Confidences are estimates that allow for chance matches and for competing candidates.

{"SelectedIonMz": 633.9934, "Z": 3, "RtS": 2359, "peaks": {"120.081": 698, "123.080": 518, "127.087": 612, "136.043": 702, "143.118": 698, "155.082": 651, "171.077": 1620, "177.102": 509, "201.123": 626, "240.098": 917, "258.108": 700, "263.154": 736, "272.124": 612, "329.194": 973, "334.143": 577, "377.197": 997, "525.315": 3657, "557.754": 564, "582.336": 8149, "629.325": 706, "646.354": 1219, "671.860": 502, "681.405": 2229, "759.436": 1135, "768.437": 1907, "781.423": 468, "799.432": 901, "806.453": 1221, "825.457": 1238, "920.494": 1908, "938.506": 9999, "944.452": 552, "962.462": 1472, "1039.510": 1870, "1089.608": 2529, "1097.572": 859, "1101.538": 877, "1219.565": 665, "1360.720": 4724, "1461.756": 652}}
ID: none found

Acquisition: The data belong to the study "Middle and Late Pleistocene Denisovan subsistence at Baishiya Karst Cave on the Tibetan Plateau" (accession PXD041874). Sample conditions: material: bone; setting: modern reference specimen. enzyme=trypsin. Run on Orbitrap Exploris 480.